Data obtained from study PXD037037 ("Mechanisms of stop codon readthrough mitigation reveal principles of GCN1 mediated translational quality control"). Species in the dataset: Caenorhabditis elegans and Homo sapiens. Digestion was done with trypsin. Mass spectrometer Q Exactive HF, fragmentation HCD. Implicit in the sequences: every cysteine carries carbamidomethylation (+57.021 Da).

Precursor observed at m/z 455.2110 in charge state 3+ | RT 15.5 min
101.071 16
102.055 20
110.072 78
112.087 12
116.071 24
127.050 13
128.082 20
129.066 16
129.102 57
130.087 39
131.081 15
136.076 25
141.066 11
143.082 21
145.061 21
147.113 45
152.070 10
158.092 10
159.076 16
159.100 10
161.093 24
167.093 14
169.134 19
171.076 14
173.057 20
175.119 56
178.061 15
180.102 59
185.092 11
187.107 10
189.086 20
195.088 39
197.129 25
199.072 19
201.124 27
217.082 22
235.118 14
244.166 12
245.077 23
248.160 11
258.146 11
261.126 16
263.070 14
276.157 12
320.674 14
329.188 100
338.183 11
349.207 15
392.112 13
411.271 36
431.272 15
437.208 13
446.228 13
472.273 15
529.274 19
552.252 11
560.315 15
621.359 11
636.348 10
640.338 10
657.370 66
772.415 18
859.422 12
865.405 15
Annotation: y1 147.113, y3 431.272, y4 560.315, y5 657.370, y5²⁺ 329.188, y7 859.422, y9²⁺ 552.252, b2 261.126, y1-H2O 129.102, y1-NH3 130.087, y2-NH3 258.146, y5-NH3 640.338, y5-NH3²⁺ 320.674, b2-CH4SO 197.129, int(M[Oxidation]DE) 392.112, Imm-Q 101.071, Imm-E 102.055, Imm-R-NH3 112.087
Assignment: LM[Oxidation]DESDPERQK (prob. 0.99)
PTMs: oxidation on M2; Monoisotopic mass: 1362.6085 Da; Precursor error: +1.9 ppm; Bond coverage: 6 of 10; Neutral mass: 1362.611 Da